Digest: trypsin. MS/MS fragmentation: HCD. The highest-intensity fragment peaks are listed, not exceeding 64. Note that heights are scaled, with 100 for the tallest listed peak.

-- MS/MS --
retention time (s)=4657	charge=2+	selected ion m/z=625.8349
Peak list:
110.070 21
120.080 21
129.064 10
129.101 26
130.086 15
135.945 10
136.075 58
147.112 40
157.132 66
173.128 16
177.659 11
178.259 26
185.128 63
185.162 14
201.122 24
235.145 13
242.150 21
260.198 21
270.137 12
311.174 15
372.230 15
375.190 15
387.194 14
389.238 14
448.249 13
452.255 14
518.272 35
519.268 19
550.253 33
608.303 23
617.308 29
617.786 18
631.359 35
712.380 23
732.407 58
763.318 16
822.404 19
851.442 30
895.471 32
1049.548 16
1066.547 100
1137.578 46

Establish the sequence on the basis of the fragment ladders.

The precursor at m/z 625.8349 with charge 2+ has a neutral mass of 1249.655 Da.

y ions: C-terminus first, starting mass water plus a proton (19.018):
y1 147.112: +128.094 = K
y2 260.198: +113.086 = L/I
y3 389.238: +129.040 = E
y4 518.272: +129.034 = E
y5 631.359: +113.087 = L/I
y6 732.407: +101.048 = T
y7 895.471: +163.064 = Y
y9 1066.547: +171.076 = possibly G + N (order not shown)
y10 1137.578: +71.031 = A
From the end of the y ladder to the whole peptide (MH+): 113.08 = L/I

From the N-terminus, the b series, with one proton (1.007) as its origin:
b2 185.128: +184.121 = possibly A + L/I (order not shown)
b3 242.150: +57.022 = G

b 242.150 plus y 895.471 differs from the neutral mass plus two protons by 114.05 = N

The peptide that matches is LAGNYTLEEIK, with a calculated mass of 1249.655 Da. The steps do not tell L from I, so the letters chosen there are not shown by the ladders.

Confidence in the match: 99%
Marked peaks: y9 = 1066.547, a2 = 157.132, b2 = 185.128, y6 = 732.407, immonium Y = 136.075, y10 = 1137.578, y1 = 147.112, y4 = 518.272, y5 = 631.359, y7 = 895.471, y1-H2O = 129.101, b3 = 242.150, y2 = 260.198, y1-NH3 = 130.086, y3 = 389.238, y7++ = 448.249, AG internal = 129.064